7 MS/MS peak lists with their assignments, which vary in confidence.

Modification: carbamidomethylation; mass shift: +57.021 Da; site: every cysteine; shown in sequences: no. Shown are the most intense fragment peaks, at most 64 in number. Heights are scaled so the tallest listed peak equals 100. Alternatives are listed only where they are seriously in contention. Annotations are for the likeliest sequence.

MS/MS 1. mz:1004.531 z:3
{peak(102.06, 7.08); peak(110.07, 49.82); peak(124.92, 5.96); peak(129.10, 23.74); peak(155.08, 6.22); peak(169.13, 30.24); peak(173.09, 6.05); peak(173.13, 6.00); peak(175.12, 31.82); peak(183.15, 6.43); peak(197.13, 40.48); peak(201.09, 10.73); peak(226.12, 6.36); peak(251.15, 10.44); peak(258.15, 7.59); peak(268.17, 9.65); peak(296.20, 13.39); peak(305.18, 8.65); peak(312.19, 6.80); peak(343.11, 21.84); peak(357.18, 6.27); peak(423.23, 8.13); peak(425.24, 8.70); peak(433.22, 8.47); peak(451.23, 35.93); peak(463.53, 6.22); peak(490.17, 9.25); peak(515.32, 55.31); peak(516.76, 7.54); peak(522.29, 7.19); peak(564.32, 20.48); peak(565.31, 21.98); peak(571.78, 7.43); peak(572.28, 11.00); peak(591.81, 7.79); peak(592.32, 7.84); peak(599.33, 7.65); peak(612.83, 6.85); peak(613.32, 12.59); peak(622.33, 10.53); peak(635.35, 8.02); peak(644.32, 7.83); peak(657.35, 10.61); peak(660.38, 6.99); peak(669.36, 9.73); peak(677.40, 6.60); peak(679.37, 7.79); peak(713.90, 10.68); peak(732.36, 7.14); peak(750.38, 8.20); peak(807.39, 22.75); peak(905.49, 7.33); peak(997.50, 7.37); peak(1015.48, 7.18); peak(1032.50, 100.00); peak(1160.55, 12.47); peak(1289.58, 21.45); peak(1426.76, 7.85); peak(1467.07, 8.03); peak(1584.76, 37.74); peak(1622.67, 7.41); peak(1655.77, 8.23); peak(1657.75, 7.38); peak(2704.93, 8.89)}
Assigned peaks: 175.12 is y1 | 644.32 is y5 | 807.39 is y6 | 1032.50 is y8 | 516.76 is y8^2 | 1160.55 is y9 | 1289.58 is y10 | 201.09 is b2 | 451.23 is b4 | 226.12 is b4^2 | 564.32 is b5 | 635.35 is b6 | 750.38 is b7 | 1426.76 is b13 | 713.90 is b13^2 | 1015.48 is y8-NH3 | 572.28 is y9-NH3^2 | 433.22 is b4-H2O | 732.36 is b7-H2O | 612.83 is b11-H2O^2 | 613.32 is b11-NH3^2 | 669.36 is b12-H2O^2 | 102.06 is a1 | 173.09 is a2 | 423.23 is a4 | 169.13 is internal PV-CO | 197.13 is internal PV | 251.15 is internal IH | 268.17 is internal APV | 296.20 is internal PVV | 357.18 is internal VEQ | 425.24 is internal PVVE | 110.07 is immonium H
Proposed peptides:
#1 EAIHLADKHNLIAPVVEQPQYNAFHR picked at isotope +1 (probable, 90%)
Monoisotopic mass: 3009.5573 Da; Protein's organism: Neurospora crassa

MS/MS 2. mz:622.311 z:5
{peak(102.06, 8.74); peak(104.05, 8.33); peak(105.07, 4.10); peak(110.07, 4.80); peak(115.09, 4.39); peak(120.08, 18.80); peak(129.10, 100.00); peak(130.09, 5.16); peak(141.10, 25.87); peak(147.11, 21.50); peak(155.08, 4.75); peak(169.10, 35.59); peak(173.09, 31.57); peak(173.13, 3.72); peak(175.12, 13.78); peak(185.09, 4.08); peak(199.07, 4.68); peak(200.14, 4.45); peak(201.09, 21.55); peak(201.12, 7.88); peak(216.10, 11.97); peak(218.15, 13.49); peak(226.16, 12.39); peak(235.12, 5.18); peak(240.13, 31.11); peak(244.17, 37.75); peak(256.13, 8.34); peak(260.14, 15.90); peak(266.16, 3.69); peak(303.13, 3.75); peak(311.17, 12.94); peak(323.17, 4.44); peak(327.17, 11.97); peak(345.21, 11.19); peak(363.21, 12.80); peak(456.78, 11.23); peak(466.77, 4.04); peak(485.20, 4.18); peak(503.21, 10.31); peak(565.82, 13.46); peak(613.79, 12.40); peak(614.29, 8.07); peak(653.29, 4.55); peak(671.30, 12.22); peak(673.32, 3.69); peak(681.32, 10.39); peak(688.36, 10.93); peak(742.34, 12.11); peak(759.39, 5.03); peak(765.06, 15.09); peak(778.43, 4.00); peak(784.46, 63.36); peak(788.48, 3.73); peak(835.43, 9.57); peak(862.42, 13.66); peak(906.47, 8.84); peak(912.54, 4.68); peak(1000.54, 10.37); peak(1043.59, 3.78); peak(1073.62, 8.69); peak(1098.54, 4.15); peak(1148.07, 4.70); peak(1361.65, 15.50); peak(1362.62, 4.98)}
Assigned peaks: 147.11 is y1 | 218.15 is y2 | 688.36 is y6 | 835.43 is y7 | 906.47 is y8 | 1361.65 is y12 | 681.32 is y12^2 | 862.42 is y15^2 | 765.06 is y21^3 | 201.09 is b2 | 503.21 is b5 | 671.30 is b7 | 742.34 is b8 | 129.10 is y1-H2O | 130.09 is y1-NH3 | 200.14 is y2-H2O | 201.12 is y2-NH3 | 485.20 is b5-H2O | 653.29 is b7-H2O | 173.09 is a2 | 240.13 is internal PAA | 256.13 is internal SPA | 303.13 is internal SQS | 311.17 is internal PAAA | 327.17 is internal SPAA | 363.21 is internal KPH | 102.06 is immonium E | 110.07 is immonium H | 120.08 is immonium F
Proposed peptides:
#1 AESQSPAAAPAATTKPHKPDQDAFNENLAK picked at isotope +2 (probable, 90%)
Monoisotopic mass: 3104.5163 Da; Protein's organism: Neurospora crassa

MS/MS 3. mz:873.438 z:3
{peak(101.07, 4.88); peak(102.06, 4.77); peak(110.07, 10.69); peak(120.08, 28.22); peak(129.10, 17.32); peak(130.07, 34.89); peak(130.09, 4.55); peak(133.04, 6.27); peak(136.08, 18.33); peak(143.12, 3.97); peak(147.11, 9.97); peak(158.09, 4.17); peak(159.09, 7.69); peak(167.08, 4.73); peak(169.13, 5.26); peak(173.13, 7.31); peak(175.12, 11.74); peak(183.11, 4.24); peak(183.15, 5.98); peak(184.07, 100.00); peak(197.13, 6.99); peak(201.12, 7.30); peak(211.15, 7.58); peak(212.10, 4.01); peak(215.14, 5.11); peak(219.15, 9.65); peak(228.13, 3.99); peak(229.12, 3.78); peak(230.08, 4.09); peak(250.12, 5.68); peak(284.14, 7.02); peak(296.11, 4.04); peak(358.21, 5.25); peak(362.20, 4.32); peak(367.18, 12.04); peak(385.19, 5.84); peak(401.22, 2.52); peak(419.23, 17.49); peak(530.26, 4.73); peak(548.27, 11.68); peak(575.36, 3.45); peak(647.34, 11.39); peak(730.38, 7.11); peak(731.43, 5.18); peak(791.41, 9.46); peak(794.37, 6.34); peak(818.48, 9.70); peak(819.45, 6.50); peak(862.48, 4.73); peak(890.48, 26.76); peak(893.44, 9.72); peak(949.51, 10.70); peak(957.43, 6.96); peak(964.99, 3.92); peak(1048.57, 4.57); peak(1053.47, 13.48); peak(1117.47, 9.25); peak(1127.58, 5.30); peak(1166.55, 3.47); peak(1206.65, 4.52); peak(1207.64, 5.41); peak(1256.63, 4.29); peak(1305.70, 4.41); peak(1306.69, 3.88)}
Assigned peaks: 147.11 is y1 | 362.20 is y4 | 419.23 is y5 | 548.27 is y6 | 647.34 is y7 | 794.37 is y8 | 957.43 is y9 | 1117.47 is y10 | 197.13 is b2 | 819.45 is b8 | 890.48 is b9 | 129.10 is y1-H2O | 130.09 is y1-NH3 | 401.22 is y5-H2O | 530.26 is y6-H2O | 730.38 is y8-CH4SO | 893.44 is y9-CH4SO | 1053.47 is y10-CH4SO | 1166.55 is y11-CH4SO | 1256.63 is b12-H2O | 169.13 is a2 | 358.21 is internal PLF | 367.18 is internal PWT-H2O | 385.19 is internal PWT | 102.06 is immonium E | 120.08 is immonium F | 133.04 is immonium C(cam) | 136.08 is immonium Y | 159.09 is immonium W
Proposed peptides:
#1 VPLFGFTGAPWTLLCYM[Oxidation]VEGGGTK picked at isotope +1 (probable, 90%)
Monoisotopic mass: 2616.2757 Da; Protein's organism: Neurospora crassa

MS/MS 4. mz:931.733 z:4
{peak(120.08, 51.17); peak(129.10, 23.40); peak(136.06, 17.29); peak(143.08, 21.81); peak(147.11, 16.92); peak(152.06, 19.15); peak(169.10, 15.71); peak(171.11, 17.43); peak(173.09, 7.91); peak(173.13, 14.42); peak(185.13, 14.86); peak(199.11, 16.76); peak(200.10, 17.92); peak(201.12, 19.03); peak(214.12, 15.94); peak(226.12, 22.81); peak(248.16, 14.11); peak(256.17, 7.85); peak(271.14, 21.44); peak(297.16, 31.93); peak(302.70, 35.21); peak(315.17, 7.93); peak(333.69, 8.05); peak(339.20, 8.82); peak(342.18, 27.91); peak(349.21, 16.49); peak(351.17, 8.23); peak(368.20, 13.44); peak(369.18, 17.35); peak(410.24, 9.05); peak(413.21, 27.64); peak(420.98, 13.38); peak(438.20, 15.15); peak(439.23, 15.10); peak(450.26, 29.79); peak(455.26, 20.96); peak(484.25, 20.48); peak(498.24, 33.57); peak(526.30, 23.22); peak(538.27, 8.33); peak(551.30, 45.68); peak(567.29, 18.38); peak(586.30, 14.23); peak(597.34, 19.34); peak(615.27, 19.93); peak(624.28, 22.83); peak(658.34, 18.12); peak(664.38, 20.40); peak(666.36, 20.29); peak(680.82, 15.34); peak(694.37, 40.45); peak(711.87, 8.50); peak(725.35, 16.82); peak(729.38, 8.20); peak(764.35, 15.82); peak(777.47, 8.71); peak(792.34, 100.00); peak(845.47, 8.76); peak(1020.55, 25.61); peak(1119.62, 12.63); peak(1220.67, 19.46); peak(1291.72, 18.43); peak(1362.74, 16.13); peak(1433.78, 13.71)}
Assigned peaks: 147.11 is y1 | 248.16 is y2 | 349.21 is y3 | 450.26 is y4 | 551.30 is y5 | 664.38 is y6 | 777.47 is y7 | 1020.55 is y9 | 1119.62 is y10 | 1220.67 is y11 | 1291.72 is y12 | 1362.74 is y13 | 1433.78 is y14 | 792.34 is b8 | 725.35 is b15^2 | 129.10 is y1-H2O | 498.24 is b6-H3PO4 | 694.37 is b8-H3PO4 | 624.28 is b13-H2O^2 | 680.82 is b14-H2O^2 | 711.87 is b16-H3PO4^2 | 764.35 is a8 | 200.10 is internal AAG | 214.12 is internal AAA | 256.17 is internal IAA | 271.14 is internal AAAG
Proposed peptides:
#1 RSAGGS[Phospho]PVPTSTSIAAATAAAGAAALAAATVNELLTTTTK picked at isotope +2 (likely, 80%)
#2 RS[Phospho]AGGSPVPTSTSIAAATAAAGAAALAAATVNELLTTTTK picked at isotope +2 (unlikely, 10%)
Protein's organism: Neurospora crassa

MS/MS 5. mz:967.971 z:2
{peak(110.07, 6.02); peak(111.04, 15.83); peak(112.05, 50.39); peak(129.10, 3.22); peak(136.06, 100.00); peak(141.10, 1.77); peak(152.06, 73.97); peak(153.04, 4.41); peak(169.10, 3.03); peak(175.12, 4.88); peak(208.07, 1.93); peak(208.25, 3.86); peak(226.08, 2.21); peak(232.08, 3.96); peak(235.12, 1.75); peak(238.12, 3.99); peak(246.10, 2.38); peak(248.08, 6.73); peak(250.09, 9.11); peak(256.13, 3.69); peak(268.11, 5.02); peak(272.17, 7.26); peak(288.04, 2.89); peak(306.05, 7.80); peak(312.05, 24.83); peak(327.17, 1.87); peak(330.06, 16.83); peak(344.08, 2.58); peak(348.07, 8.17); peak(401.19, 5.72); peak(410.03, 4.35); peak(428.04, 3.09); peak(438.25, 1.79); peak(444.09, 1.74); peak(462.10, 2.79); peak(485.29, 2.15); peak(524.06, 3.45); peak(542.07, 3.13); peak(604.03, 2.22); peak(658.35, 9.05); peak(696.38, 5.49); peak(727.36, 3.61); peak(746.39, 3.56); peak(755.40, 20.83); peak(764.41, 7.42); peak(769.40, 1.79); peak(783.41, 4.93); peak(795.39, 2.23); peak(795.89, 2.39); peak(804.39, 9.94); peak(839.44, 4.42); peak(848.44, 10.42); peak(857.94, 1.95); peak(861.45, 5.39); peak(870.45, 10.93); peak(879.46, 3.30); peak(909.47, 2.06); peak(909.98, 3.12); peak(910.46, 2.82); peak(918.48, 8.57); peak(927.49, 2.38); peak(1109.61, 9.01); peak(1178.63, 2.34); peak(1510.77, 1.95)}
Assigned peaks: 175.12 is y1 | 485.29 is y5 | 696.38 is y7 | 783.41 is y8 | 1109.61 is y11 | 804.39 is y15^2 | 256.13 is b3 | 327.17 is b4 | 1178.63 is y12-H3PO4 | 658.35 is y13-H3PO4^2 | 755.40 is y15-H3PO4^2 | 795.39 is y15-H2O^2 | 238.12 is b3-H2O | 727.36 is b8-H3PO4 | 918.48 is p-H3PO4^2 | 110.07 is immonium H | 795.89 is y15-H2O^2 13C
Proposed peptides:
#1 ASPAPPHS[Phospho]PTKSPNPAAAR picked at isotope +1 (confident, 99%)
Monoisotopic mass: 1932.9207 Da; Protein's organism: Neurospora crassa

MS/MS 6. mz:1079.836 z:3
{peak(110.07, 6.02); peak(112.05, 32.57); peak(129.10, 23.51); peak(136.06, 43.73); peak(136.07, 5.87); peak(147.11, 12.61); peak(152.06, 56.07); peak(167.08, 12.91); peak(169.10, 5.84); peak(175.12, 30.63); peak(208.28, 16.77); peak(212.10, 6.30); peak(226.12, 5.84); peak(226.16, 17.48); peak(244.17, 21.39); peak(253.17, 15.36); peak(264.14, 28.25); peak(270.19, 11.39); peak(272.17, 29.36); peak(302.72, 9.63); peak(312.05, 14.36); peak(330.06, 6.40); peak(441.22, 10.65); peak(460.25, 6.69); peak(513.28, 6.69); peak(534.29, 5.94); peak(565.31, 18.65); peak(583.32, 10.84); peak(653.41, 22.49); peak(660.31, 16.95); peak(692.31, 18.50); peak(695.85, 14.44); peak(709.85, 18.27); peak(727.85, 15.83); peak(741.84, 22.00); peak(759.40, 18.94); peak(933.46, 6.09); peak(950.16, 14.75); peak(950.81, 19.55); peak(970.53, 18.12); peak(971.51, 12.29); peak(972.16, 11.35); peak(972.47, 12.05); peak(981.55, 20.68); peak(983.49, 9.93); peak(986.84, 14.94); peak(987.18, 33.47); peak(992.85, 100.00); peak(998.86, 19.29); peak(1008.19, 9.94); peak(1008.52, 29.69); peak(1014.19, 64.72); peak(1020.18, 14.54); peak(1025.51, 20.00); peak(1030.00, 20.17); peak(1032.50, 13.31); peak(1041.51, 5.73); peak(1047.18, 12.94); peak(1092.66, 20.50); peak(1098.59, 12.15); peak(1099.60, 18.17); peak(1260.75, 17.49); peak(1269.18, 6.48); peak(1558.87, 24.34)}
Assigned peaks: 147.11 is y1 | 244.17 is y2 | 653.41 is y6 | 1092.66 is y11 | 1260.75 is y13 | 1558.87 is y16 | 129.10 is y1-H2O | 226.16 is y2-H2O
Proposed peptides:
#1 NS[Phospho]M[Oxidation]RPATESREGS[Phospho]VPNSPAPSAALPVGRPK picked at isotope +1 (unlikely, 15%)
#2 NS[Phospho]M[Oxidation]RPATES[Phospho]REGSVPNSPAPSAALPVGRPK picked at isotope +1 (unlikely, 10%)
#3 NS[Phospho]M[Oxidation]RPAT[Phospho]ESREGSVPNSPAPSAALPVGRPK picked at isotope +1 (unlikely, 5%)
#4 NSM[Oxidation]RPATES[Phospho]REGS[Phospho]VPNSPAPSAALPVGRPK picked at isotope +1 (unlikely, 5%)
#5 other (likely, 65%)

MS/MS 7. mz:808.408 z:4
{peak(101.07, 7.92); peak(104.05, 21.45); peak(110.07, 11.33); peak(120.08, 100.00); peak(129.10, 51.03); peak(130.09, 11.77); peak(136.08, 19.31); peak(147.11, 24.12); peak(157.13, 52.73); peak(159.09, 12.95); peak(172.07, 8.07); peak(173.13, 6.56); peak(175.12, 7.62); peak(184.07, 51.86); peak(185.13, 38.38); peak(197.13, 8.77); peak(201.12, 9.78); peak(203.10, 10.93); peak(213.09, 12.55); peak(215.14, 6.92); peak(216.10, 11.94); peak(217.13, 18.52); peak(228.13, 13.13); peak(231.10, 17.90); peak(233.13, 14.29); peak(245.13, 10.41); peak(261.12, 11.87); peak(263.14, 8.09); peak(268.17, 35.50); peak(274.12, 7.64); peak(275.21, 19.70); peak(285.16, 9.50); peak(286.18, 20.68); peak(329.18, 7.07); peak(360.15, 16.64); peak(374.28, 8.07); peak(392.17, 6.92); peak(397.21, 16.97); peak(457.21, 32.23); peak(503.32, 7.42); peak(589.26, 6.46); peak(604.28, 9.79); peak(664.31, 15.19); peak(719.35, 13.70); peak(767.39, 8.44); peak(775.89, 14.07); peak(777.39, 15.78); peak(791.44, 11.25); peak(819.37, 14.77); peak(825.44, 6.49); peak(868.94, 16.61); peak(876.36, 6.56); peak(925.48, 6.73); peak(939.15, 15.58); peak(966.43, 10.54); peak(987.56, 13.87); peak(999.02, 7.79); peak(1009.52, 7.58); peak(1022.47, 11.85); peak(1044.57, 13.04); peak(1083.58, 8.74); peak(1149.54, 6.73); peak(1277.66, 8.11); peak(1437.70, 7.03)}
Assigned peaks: 147.11 is y1 | 275.21 is y2 | 374.28 is y3 | 503.32 is y4 | 1083.58 is y9 | 1277.66 is y11 | 1437.70 is y12 | 719.35 is y12^2 | 775.89 is y13^2 | 825.44 is y14^2 | 868.94 is y15^2 | 925.48 is y16^2 | 999.02 is y17^2 | 939.15 is y24^3 | 185.13 is b2 | 286.18 is b3 | 129.10 is y1-H2O | 130.09 is y1-NH3 | 767.39 is y13-NH3^2 | 268.17 is b3-H2O | 397.21 is b4-H2O | 157.13 is a2 | 173.13 is internal LS-CO | 197.13 is internal LT-H2O | 201.12 is internal LS | 203.10 is internal TE-CO | 213.09 is internal TE-H2O | 215.14 is internal LT | 216.10 is internal SQ | 217.13 is internal PF-CO | 231.10 is internal TE | 245.13 is internal PF | 274.12 is internal IC | 360.15 is internal PFD | 457.21 is internal PPFD | 604.28 is internal PPFDF | 101.07 is immonium Q | 110.07 is immonium H | 120.08 is immonium F
Proposed peptides:
#1 ALTEPPFDFSQFLSVICGHSNHLEEVKK picked at isotope +1 (confident, 98%)
Monoisotopic mass: 3228.5914 Da; Protein's organism: Neurospora crassa

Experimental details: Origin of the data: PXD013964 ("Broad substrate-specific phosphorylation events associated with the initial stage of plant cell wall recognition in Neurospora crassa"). Source organism: Neurospora crassa. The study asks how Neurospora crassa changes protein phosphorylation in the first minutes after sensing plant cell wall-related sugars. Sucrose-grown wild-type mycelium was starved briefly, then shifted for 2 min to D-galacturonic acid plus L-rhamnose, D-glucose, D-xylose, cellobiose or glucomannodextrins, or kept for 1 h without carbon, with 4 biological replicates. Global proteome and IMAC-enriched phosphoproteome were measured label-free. Protease for the digest: trypsin. The spectra were recorded on Q Exactive.